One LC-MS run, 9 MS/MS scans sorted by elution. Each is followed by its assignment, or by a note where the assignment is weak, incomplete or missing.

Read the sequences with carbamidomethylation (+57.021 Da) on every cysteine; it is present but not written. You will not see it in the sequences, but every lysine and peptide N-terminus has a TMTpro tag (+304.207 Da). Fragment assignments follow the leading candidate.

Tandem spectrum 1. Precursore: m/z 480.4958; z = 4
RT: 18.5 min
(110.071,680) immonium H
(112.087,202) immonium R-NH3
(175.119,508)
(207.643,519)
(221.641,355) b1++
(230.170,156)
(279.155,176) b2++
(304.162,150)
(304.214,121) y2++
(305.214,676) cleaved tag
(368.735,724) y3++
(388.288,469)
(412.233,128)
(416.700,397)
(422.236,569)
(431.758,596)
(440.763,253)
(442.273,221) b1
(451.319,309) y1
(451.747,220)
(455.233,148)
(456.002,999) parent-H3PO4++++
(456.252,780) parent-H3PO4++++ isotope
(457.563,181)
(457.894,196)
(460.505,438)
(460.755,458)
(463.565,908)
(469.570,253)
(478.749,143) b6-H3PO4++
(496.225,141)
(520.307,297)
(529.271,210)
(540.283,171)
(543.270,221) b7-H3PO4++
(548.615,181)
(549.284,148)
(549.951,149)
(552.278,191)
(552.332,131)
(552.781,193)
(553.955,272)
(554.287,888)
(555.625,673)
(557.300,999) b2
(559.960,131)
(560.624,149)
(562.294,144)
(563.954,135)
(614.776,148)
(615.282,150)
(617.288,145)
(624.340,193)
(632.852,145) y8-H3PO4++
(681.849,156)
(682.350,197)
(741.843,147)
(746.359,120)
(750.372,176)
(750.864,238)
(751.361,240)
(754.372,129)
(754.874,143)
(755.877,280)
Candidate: HDSSRS(+79.97)EERK
Assignment confidence: low
Runners-up: HDSS(+79.97)RSEERK (very low); HDS(+79.97)SRSEERK (very low)

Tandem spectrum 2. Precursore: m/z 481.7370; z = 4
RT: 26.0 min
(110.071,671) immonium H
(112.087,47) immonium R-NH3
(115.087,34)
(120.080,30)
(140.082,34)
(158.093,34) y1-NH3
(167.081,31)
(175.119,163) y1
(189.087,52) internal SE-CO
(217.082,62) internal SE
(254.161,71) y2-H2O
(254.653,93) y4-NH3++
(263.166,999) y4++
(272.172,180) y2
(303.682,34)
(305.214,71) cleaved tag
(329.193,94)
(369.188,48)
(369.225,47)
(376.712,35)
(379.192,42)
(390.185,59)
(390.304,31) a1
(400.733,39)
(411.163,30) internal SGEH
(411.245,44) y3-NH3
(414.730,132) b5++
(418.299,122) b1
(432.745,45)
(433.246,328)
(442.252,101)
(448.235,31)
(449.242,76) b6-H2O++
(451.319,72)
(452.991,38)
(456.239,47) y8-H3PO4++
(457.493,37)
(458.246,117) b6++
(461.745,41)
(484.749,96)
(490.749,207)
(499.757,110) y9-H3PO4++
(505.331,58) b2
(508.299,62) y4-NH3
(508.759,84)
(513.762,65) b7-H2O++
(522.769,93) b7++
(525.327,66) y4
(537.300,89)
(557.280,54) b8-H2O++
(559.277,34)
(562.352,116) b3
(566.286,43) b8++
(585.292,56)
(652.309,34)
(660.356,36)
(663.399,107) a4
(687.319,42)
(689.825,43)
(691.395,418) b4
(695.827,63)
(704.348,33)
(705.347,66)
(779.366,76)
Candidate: LSGEHSESST(+79.97)PRPR
Assignment confidence: moderate
Runners-up: LSGEHSES(+79.97)STPRPR (very low); LSGEHSESS(+79.97)TPRPR (very low)

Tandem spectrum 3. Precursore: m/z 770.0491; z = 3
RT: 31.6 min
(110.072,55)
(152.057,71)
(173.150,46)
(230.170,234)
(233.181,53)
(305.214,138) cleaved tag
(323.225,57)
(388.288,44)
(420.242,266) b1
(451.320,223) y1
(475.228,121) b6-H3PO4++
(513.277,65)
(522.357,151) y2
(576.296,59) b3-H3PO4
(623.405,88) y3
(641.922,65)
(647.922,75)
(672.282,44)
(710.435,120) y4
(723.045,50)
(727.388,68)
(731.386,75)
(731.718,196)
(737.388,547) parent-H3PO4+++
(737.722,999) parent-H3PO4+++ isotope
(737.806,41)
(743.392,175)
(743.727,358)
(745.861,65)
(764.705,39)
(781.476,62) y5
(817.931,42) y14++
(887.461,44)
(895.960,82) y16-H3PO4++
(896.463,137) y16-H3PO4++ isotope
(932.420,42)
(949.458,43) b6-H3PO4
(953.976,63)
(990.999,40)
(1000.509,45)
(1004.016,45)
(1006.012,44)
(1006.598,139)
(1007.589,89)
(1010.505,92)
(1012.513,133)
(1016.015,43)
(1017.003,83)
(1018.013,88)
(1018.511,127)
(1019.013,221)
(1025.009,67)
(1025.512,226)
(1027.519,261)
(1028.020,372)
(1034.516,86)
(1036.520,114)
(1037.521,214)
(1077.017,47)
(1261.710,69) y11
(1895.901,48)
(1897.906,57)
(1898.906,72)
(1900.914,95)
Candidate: DSS(+79.97)CGRPGTPGAASTAK
Assignment confidence: moderate
Runners-up: DS(+79.97)SCGRPGTPGAASTAK (very low)

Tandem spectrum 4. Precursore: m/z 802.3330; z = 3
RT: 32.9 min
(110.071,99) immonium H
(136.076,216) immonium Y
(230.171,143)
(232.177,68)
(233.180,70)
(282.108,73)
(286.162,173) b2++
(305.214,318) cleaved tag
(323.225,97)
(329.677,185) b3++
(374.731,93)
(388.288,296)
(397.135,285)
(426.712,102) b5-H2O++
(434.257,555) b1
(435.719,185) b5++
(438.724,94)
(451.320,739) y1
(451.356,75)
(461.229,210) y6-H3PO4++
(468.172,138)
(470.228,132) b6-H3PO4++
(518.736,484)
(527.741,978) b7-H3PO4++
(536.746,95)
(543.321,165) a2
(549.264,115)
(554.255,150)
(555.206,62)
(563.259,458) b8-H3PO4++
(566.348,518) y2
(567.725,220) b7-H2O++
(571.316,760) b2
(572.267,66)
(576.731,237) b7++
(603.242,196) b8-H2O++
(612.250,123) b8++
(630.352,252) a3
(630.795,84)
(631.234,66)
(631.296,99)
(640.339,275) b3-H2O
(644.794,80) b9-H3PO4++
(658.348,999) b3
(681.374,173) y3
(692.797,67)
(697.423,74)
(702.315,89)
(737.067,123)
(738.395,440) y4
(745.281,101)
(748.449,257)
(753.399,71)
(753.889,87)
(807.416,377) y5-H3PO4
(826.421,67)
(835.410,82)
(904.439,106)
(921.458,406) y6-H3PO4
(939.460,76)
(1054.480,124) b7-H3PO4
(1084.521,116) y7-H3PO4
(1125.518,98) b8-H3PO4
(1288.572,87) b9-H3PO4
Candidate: EHSPDS(+79.97)DAYNS(+79.97)GDDK
Assignment confidence: very high
Modified residues: phosphorylation on S6 and phosphorylation on S11; Chemical formula: C81[13C]14H145N21[15N]4O43P2

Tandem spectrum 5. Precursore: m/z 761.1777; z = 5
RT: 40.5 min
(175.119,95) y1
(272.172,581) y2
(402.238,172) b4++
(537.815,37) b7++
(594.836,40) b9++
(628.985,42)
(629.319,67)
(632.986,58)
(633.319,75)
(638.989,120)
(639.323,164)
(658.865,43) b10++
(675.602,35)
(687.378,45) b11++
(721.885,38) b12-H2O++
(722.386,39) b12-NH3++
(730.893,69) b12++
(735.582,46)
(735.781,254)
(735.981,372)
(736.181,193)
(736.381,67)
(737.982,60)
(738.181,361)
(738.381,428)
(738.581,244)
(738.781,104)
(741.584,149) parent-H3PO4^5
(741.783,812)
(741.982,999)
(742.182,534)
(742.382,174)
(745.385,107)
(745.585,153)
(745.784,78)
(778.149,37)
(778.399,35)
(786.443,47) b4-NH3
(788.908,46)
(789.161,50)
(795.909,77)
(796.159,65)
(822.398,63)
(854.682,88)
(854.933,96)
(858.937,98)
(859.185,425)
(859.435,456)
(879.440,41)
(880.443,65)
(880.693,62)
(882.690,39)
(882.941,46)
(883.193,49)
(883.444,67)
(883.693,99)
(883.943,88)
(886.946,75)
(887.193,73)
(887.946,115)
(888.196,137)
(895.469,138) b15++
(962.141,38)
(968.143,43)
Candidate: RVQDLSAGGQGSLTDSGPERRPEGPGAQAPSS(+79.97)PR
Assignment confidence: low
Runners-up: RVQDLSAGGQGSLTDS(+79.97)GPERRPEGPGAQAPSSPR (very low); RVQDLSAGGQGSLTDSGPERRPEGPGAQAPS(+79.97)SPR (very low)

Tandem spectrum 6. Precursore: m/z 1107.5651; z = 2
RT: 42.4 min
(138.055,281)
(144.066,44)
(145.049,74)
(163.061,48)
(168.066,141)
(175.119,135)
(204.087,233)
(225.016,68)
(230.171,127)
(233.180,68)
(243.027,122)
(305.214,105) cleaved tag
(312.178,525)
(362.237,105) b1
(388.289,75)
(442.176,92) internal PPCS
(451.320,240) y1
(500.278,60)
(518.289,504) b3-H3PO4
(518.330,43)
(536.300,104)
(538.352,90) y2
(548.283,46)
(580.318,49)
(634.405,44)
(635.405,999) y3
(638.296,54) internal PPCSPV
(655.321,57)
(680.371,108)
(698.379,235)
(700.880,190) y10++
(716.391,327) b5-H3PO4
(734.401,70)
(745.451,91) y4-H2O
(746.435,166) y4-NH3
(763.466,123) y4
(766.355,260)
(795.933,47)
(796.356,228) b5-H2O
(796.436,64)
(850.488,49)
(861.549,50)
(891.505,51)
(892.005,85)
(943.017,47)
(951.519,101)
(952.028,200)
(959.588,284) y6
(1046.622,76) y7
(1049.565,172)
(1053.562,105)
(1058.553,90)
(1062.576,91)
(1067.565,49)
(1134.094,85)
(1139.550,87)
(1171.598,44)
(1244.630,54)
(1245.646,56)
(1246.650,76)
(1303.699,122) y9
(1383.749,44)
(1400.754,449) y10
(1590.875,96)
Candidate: GSS(+79.97)PTPPCSPVQPSK
Assignment confidence: moderate
Runners-up: GSSPT(+79.97)PPCSPVQPSK (very low); GS(+79.97)SPTPPCSPVQPSK (very low)

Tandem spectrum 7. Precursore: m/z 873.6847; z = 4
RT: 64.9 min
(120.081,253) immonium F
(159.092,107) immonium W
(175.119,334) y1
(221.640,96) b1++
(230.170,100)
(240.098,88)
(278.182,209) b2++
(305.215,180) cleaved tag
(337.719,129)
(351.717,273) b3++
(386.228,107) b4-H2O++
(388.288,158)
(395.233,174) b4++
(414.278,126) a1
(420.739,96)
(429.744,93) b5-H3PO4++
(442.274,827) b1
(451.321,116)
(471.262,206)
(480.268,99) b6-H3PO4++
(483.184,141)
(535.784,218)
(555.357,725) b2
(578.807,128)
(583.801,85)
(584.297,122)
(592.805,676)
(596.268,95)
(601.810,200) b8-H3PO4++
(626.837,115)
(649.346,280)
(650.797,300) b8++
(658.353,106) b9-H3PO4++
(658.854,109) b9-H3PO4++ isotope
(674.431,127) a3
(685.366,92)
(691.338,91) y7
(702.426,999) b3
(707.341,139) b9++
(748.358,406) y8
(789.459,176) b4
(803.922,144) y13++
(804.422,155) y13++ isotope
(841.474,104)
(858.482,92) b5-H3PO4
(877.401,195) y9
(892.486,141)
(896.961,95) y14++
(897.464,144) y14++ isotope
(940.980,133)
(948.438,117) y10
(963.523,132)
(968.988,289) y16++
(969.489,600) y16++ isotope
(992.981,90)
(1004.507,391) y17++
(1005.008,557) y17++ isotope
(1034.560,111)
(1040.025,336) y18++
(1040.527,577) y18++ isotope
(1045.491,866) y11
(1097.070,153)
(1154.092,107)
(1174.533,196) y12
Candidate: HLFSS(+79.97)TENLAAGSWKEPAEGGGLSSDR
Assignment confidence: high
Runners-up: HLFSST(+79.97)ENLAAGSWKEPAEGGGLSSDR (very low)
Modified residues: phosphorylation on S5; Chemical formula: C136[13C]14H234N37[15N]4O52P

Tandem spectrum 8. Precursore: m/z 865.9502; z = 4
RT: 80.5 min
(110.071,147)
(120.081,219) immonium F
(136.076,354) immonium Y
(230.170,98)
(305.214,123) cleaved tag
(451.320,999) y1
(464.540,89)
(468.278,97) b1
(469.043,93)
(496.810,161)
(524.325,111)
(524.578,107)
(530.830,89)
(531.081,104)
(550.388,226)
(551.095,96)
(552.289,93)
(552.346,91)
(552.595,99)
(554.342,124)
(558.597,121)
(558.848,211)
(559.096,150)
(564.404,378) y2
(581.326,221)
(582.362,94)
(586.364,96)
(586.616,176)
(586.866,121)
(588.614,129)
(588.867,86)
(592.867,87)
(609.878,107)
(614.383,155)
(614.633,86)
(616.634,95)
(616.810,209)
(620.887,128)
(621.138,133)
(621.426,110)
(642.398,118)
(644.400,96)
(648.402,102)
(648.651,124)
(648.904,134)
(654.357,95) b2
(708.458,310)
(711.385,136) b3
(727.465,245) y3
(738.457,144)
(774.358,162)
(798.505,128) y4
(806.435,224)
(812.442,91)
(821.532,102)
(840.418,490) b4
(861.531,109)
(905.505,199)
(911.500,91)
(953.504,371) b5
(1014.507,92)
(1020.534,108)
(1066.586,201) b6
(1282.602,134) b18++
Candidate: YWGEIISQQYNFDRDNTEVAYLK
Assignment confidence: very high
Modified residues: only the fixed ones; Chemical formula: C146[13C]14H236N34[15N]4O47

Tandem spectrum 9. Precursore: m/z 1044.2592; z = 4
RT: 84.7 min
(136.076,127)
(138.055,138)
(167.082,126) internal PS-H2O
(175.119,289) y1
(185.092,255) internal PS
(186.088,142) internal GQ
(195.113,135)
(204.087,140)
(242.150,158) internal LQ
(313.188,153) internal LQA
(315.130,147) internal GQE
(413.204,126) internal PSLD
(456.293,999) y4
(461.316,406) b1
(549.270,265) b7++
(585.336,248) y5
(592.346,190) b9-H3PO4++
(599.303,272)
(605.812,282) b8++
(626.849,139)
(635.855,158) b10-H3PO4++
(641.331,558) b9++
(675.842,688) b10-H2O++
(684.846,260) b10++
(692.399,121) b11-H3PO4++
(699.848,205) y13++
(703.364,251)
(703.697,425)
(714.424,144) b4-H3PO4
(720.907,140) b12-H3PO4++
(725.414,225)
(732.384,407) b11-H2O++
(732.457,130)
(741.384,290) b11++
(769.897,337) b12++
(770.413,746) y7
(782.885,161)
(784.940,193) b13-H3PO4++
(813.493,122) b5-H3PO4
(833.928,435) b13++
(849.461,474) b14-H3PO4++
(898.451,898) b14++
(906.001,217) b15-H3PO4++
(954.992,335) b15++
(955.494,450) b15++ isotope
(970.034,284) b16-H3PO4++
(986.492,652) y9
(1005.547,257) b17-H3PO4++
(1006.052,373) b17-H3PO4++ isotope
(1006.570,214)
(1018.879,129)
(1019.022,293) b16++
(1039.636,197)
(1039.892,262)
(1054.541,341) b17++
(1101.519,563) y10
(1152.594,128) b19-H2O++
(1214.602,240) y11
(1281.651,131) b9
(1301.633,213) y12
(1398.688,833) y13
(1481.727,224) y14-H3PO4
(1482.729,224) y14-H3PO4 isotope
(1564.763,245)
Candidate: RPSS(+79.97)VGELASLGQELQAITTATT(+79.97)PSLDSEGQEPALR
Assignment confidence: low
Runners-up: RPS(+79.97)SVGELASLGQELQAITTATT(+79.97)PSLDSEGQEPALR (low)

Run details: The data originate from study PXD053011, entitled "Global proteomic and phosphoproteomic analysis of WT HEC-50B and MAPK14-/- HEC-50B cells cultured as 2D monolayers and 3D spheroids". The sample comes from Homo sapiens. Experimental condition: strain: HEC-50B; material: cells; time: 12 days culture; extract: phosphopeptides (Fe-NTA enrichment); mixed conditions: wild type and MAPK14 knockout, 2D monolayer and 3D spheroid; fraction: 2. The digesting enzyme was trypsin. MS instrument: Orbitrap Exploris 480 | fragmentation: HCD.